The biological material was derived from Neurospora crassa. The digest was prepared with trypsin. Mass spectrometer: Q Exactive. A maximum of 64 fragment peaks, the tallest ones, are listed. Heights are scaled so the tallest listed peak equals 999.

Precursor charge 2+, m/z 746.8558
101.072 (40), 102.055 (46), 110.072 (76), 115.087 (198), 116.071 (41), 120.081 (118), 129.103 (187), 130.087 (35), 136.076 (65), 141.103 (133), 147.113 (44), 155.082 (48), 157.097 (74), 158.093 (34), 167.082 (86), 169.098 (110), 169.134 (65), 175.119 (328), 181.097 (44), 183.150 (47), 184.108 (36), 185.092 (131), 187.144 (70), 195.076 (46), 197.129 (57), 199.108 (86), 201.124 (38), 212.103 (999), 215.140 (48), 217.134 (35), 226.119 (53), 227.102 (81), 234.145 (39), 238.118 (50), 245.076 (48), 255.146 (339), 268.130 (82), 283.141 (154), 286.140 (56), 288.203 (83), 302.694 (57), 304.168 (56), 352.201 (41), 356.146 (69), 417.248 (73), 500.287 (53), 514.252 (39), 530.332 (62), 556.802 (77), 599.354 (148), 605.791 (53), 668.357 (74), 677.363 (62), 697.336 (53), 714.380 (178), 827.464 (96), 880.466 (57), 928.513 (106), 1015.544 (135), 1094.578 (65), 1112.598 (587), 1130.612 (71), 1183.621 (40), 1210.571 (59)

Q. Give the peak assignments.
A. {"immonium E": 102.055, "int. PA-CO": 141.103, "int. GP": 155.082, "int. PS-CO": 157.097, "y1-NH3": 158.093, "int. PS-H2O": 167.082, "int. PA": 169.098, "y1": 175.119, "a3": 184.108, "int. PS": 185.092, "int. TI-CO": 187.144, "int. TI-H2O": 197.129, "b3": 212.103, "int. TI": 215.140, "int. GPA": 226.119, "a4": 255.146, "int. PST-H2O": 268.130, "b4": 283.141, "int. PST": 286.140, "y3": 417.248, "int. PSTID": 514.252, "y4": 530.332, "y10-H3PO4^2": 556.802, "y5-H3PO4": 599.354, "y10^2": 605.791, "y5": 697.336, "y6-H3PO4": 714.380, "y7-H3PO4": 827.464, "y8-H3PO4": 928.513, "y9-H3PO4": 1015.544, "y10-H3PO4": 1112.598, "y11-H3PO4": 1183.621, "y10": 1210.571}

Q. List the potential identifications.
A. GGPAPSTIDS[Phospho]LLER, 99%

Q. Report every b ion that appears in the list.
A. b3 and b4.

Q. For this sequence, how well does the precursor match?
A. The calculated m/z comes out at 746.8558, for an error of 0.0 ppm.

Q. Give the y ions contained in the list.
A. y1, y3, y4, y5 and y10.